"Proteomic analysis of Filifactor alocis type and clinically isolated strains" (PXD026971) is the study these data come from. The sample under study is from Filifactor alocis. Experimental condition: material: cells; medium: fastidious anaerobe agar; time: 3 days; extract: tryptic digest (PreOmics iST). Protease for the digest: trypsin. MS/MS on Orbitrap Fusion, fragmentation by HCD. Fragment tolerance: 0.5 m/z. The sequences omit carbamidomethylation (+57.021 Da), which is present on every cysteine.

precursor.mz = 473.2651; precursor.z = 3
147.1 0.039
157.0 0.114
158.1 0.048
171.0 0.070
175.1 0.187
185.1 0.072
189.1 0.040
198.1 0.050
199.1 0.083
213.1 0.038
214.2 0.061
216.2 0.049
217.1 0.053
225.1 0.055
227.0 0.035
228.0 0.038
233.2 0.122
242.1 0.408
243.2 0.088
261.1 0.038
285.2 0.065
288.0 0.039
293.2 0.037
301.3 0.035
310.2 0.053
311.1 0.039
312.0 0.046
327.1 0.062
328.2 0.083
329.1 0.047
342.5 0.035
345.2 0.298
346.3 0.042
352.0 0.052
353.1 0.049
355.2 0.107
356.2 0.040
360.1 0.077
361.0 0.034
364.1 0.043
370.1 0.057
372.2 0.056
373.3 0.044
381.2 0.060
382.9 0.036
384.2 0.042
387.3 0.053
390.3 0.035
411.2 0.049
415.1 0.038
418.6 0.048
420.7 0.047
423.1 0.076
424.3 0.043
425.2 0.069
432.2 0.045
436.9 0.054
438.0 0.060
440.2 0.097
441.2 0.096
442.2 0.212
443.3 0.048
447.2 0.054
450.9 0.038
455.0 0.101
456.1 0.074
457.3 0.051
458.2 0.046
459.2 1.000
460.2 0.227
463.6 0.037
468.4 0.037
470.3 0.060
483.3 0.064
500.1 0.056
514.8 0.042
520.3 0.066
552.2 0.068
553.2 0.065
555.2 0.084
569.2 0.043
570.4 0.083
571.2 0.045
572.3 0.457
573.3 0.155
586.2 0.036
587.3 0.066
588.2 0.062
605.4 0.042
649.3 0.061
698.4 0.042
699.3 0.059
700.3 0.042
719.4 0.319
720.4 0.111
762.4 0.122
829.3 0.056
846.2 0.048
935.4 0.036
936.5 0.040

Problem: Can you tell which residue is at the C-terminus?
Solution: Arginine, i.e. R.

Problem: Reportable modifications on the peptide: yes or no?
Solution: None.

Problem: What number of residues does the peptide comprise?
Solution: 12 residues.

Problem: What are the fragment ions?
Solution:
- y(1)-18, 157.0
- y(1), 175.1
- b(2)-17, 225.1
- b(2), 242.1
- y(3)-17, 328.2
- y(3), 345.2
- b(3), 355.2
- y(4)-17, 442.2
- y(4)-17 M+1, 443.3
- y(4), 459.2
- y(4) M+1, 460.2
- b(4), 483.3
- y(5)-17, 555.2
- b(5), 570.4
- y(5), 572.3
- y(5) M+1, 573.3
- b(6), 699.3
- y(6), 719.4
- y(6) M+1, 720.4
- y(8), 935.4

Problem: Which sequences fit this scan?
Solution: LQIQSEFINGLR
Estimated probability: 0.99

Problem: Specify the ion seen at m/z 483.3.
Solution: At m/z 483.3: b(4), corresponding to the first 4 residues (LQIQ), charge 1+.

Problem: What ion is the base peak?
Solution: The peak at m/z 459.2 is the ion y(4), which here means the last 4 residues (NGLR), charge 1+.

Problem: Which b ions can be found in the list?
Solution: b2, b3, b4, b5 and b6.